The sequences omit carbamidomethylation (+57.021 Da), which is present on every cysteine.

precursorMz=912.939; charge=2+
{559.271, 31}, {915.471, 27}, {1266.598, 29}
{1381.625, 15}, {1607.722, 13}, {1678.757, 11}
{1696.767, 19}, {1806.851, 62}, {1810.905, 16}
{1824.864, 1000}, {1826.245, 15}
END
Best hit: KDNCTAKEWTFPEAK
P(correct): 90%
Lower-ranked matches: none close
Mods: only the fixed ones; Elemental formula: C80H121N21O26S; Calculated monoisotopic mass: 1823.8512 Da; Explained intensity: 85%; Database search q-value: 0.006; From protein: UDP-sugar transporter protein SLC35A5 (SLC35A5, Q9BS91); Protein's organism: Homo sapiens; Observed mass: 1823.863 Da; Order taken from the database: D2-F11, P12-E13
Fragment annotation: b11 (1381.625), b13 (1607.722), b14 (1678.757), y14 (1696.767), precursor (1824.864)

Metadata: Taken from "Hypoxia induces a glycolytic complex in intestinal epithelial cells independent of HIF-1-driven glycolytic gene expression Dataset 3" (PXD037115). Organism: Homo sapiens. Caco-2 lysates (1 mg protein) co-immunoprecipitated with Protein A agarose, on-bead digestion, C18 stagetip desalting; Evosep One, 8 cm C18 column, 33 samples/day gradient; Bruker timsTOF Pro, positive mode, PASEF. Experimental condition: strain: Caco-2; material: cells. Enzyme: trypsin. Charge deconvolution was applied to those fragments whose charge was readable.